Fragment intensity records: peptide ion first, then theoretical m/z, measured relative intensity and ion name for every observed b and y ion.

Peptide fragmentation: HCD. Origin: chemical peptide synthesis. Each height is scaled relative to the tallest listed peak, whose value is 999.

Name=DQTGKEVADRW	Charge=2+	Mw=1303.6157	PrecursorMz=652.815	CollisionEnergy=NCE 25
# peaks
• 244.093 — 571 [b2]
• 345.140 — 285 [b3]
• 361.198 — 428 [y2]
• 531.272 — 856 [y9(2+)]
• 547.262 — 285 [y4]
• 550.770 — 428 [b10(2+)]
• 595.302 — 999 [y10(2+)]
• 646.331 — 285 [y5]
• 659.299 — 143 [b6]
• 775.373 — 571 [y6]
• 960.490 — 285 [y8]
• 1061.537 — 285 [y9]

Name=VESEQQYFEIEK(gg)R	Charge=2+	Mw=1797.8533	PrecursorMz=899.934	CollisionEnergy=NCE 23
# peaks
• 175.119 — 140 [y1]
• 229.118 — 110 [b2]
• 316.150 — 50 [b3]
• 417.257 — 210 [y2]
• 445.193 — 100 [b4]
• 546.299 — 430 [y3]
• 573.251 — 160 [b5]
• 659.383 — 300 [y4]
• 677.841 — 110 [y9(2+)]
• 701.310 — 260 [b6]
• 742.362 — 90 [y10(2+)]
• 785.878 — 999 [y11(2+)]
• 788.426 — 380 [y5]
• 850.400 — 170 [y12(2+)]
• 864.373 — 250 [b7]
• 935.495 — 739 [y6]
• 1011.442 — 170 [b8]
• 1098.558 — 659 [y7]
• 1140.484 — 140 [b9]
• 1226.616 — 460 [y8]
• 1253.568 — 150 [b10]
• 1354.675 — 210 [y9]
• 1382.611 — 70 [b11]
• 1483.718 — 30 [y10]
• 1570.750 — 80 [y11]
• 1624.749 — 50 [b12]

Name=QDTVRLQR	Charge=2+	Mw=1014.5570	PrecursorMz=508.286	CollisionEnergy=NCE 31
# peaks
• 175.119 — 240 [y1]
• 244.093 — 50 [b2]
• 303.178 — 50 [y2]
• 336.219 — 30 [y5(2+)]
• 386.743 — 999 [y6(2+)]
• 416.262 — 80 [y3]
• 444.257 — 40 [y7(2+)]
• 600.310 — 30 [b5]
• 713.394 — 20 [b6]
• 841.453 — 170 [b7]

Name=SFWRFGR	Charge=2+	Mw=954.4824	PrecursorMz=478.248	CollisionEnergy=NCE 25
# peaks
• 175.119 — 827 [y1]
• 232.140 — 276 [y2]
• 235.108 — 930 [b2]
• 361.198 — 620 [y5(2+)]
• 379.209 — 999 [y3]
• 421.187 — 69 [b3]
• 434.732 — 310 [y6(2+)]
• 535.310 — 69 [y4]
• 577.288 — 448 [b4]
• 721.389 — 448 [y5]
• 724.357 — 103 [b5]
• 781.378 — 620 [b6]

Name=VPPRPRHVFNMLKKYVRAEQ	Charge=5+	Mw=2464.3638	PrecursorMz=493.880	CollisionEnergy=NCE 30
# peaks
• 147.076 — 305 [y1]
• 197.128 — 55 [b2]
• 352.222 — 28 [b6(2+)]
• 400.896 — 42 [b10(3+)]
• 420.751 — 69 [b7(2+)]
• 447.246 — 97 [y7(2+)]
• 470.285 — 69 [b8(2+)]
• 511.293 — 83 [y8(2+)]
• 542.633 — 42 [y13(3+)]
• 543.820 — 55 [b9(2+)]
• 567.668 — 97 [b14(3+)]
• 567.835 — 42 [y9(2+)]
• 588.319 — 999 [y14(3+)]
• 600.841 — 180 [b10(2+)]
• 602.326 — 125 [y5]
• 622.022 — 42 [b15(3+)]
• 633.355 — 69 [y10(2+)]
• 666.361 — 125 [b11(2+)]
• 690.377 — 83 [y11(2+)]
• 722.903 — 97 [b12(2+)]
• 765.389 — 222 [y6]
• 786.951 — 111 [b13(2+)]
• 813.445 — 42 [y13(2+)]
• 893.484 — 125 [y7]

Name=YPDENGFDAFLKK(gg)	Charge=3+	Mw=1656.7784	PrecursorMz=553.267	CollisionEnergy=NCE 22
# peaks
• 251.671 — 50 [y3(2+)]
• 261.123 — 60 [b2]
• 261.156 — 150 [y1]
• 325.205 — 290 [y4(2+)]
• 360.724 — 310 [y5(2+)]
• 376.150 — 40 [b3]
• 389.251 — 350 [y2]
• 418.237 — 200 [y6(2+)]
• 491.771 — 40 [y7(2+)]
• 502.335 — 919 [y3]
• 505.193 — 310 [b4]
• 520.282 — 20 [y8(2+)]
• 577.304 — 30 [y9(2+)]
• 619.236 — 100 [b5]
• 649.403 — 939 [y4]
• 676.257 — 699 [b6]
• 699.338 — 120 [y11(2+)]
• 720.440 — 430 [y5]
• 747.865 — 230 [y12(2+)]
• 823.326 — 190 [b7]
• 835.467 — 420 [y6]
• 938.353 — 999 [b8]
• 1009.390 — 599 [b9]
• 1156.458 — 110 [b10]
• 1269.542 — 40 [b11]